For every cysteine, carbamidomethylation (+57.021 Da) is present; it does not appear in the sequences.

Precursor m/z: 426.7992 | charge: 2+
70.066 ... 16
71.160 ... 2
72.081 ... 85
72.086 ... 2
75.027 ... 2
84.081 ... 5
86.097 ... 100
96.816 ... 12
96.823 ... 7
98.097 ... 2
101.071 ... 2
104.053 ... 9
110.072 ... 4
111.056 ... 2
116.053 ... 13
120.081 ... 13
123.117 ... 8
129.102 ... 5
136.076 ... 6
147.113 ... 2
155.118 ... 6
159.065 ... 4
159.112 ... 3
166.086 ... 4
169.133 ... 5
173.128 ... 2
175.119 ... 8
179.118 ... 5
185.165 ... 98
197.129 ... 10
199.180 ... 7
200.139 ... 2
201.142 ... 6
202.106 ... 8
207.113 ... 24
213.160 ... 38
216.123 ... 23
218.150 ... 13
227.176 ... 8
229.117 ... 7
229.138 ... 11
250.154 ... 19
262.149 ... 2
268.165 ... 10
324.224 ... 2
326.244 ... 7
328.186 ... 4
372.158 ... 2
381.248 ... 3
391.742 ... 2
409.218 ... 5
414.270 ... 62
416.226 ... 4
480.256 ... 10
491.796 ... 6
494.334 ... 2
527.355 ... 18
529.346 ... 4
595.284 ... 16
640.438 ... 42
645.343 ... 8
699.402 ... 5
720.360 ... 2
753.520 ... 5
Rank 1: VLLLPVAK
Posterior probability: 99%
Calculated mass: 851.5844 Da | Mass error: -0.7 ppm | Matched intensity: 65% | Backbone bonds with an ion: 6 of 7 | Precursor neutral mass: 851.584 Da | Cleavage: one end was not made by the enzyme
Peak identities:
* 70.066 = P immonium
* 72.081 = V immonium
* 84.081 = K-NH3 immonium
* 86.097 = L/I immonium
* 129.102 = y1-H2O
* 147.113 = y1
* 169.133 = PV-CO internal
* 185.165 = a2
* 197.129 = PV internal
* 199.180 = LL-CO internal
* 200.139 = y2-H2O
* 213.160 = b2
* 218.150 = y2
* 227.176 = LL internal
* 268.165 = PVA internal
* 326.244 = b3
* 381.248 = LPVA internal
* 414.270 = y4
* 527.355 = y5
* 640.438 = y6
* 753.520 = y7

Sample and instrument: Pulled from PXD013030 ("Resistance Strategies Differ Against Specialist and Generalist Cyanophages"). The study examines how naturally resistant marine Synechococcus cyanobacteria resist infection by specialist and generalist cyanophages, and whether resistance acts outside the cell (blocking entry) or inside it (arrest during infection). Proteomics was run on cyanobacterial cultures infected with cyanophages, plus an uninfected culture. Conditions of this sample: organism: Synechococcus; treatment: cyanophage infection. The digest was prepared with trypsin. Instrument = Q Exactive; fragmentation = HCD.